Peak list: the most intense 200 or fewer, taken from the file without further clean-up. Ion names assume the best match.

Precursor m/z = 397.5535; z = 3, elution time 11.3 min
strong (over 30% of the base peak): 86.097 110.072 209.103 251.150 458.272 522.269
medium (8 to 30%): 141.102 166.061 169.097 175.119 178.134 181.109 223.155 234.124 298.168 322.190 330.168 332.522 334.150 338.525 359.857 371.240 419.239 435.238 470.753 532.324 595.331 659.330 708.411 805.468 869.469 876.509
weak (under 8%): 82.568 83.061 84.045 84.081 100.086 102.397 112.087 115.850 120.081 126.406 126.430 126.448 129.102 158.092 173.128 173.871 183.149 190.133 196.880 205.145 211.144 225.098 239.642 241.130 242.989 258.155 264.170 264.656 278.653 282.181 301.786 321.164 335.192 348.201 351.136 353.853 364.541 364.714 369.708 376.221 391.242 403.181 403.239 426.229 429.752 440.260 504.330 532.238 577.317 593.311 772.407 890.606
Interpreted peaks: 110.072 is imm(H) | 458.272 is y4-64 | 251.150 is b2 | 86.097 is imm(L/I) | 209.103 is internal HA | 522.269 is y4 | 595.331 is y5-64 | 876.509 is y8-64 | 419.239 is b4 | 805.468 is y7-64 | 435.238 is y3 | 359.857 is y9^3 | 223.155 is a2 | 659.330 is y5 | 532.324 is b5 | 330.168 is y5^2 | 322.190 is b3 | 169.097 is internal AP | 298.168 is y5-64^2 | 181.109 is internal HA-28 | 869.469 is y7 | 470.753 is y8^2 | 175.119 is y1 | 708.411 is y6-64 | 371.240 is y3-64 | 141.102 is internal AP-28 | 183.149 is internal PI-28 | 772.407 is y6 | 211.144 is internal PI | 391.242 is a4 | 258.155 is y2-64 | 426.229 is y7-18^2 | 376.221 is parent-64^3 | 282.181 is internal API | 225.098 is internal HS | 321.164 is y5-18^2 | 504.330 is a5 | 112.087 is imm(R-17) | 335.192 is b6^2 | 369.708 is b7-18^2 | 348.201 is internal PIH | 158.092 is y1-17
Suggested sequence: LHAPIHSIM[+15.9949]R [0.99]
PTMs: oxidation on M9
Cleavages seen: 8 of 9
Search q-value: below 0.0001

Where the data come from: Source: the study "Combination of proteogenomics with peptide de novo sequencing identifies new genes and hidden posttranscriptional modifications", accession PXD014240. The material is from Sordaria macrospora. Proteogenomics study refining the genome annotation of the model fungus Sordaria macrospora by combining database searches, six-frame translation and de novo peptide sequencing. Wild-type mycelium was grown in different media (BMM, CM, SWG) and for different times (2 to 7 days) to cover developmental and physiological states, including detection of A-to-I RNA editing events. Conditions of this sample: strain: R19027 (wild type); genotype: wild type; genome: PRJNA391581; material: mycelium; time: 7 days; medium: BMM liquid medium; method: trypsin digestion, pH 8. Cleaved with trypsin.